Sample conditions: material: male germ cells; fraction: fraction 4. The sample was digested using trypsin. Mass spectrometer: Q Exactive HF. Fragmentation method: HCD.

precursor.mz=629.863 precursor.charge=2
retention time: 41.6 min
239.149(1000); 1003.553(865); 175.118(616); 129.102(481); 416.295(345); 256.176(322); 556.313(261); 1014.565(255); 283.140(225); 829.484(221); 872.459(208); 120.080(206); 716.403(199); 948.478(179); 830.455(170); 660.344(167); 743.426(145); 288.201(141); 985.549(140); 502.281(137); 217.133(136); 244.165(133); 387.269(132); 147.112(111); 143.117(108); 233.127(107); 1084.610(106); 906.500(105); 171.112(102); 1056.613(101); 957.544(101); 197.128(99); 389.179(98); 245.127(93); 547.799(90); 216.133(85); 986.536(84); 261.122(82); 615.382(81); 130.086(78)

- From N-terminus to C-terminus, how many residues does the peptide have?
  10 residues long.

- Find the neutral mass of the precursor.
  From (m/z − 1.00728) × 2 we get 1257.711 Da.

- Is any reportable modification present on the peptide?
  The answer is no.

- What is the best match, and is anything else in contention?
  VRPYQVELVR
Certainty: 0.99
Close rivals: none

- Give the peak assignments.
  * 175.118 = y1
* 387.269 = y3
* 615.382 = y5
* 906.500 = y7
* 1003.553 = y8
* 502.281 = y8++
* 256.176 = b2
* 872.459 = b7
* 985.549 = b8
* 1084.610 = b9
* 239.149 = b2-NH3
* 1056.613 = a9
* 233.127 = int(PY-CO)
* 261.122 = int(PY)
* 389.179 = int(PYQ)
Probable second peptide in the scan: FPGQLNADLRK/2 at m/z 629.85, with y1 147.112, b2 245.127, y3 416.295, y6 716.403, y7 829.484, y8 957.544, y9 1014.565